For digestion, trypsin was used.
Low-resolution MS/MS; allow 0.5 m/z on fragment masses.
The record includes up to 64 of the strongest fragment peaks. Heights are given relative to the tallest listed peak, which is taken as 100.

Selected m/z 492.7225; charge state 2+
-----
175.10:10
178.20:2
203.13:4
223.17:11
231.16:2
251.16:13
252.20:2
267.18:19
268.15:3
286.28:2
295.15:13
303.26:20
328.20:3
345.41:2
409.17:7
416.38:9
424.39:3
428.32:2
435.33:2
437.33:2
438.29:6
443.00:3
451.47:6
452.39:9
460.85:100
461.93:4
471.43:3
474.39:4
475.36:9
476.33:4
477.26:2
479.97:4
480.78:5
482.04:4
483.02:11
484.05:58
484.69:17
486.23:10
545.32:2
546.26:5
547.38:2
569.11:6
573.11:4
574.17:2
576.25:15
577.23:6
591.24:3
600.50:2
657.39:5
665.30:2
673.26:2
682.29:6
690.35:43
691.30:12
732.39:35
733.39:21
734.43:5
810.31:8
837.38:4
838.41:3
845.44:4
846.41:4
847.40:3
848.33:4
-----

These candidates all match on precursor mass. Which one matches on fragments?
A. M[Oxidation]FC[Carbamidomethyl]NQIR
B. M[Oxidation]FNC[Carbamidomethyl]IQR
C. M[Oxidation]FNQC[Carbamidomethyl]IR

B, peptide M[Oxidation]FNC[Carbamidomethyl]IQR.

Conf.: 99%
Ion assignments: {"y1": 175.10, "a2": 267.18, "b2": 295.15, "y2": 303.26, "b3": 409.17, "y3": 416.38, "parent-H2O++": 484.05, "parent-NH3++": 484.69, "b4": 569.11, "y4": 576.25, "y4 13C": 577.23, "b5-NH3": 665.30, "b5": 682.29, "y5": 690.35, "y5 13C": 691.30, "b6": 810.31, "y6": 837.38}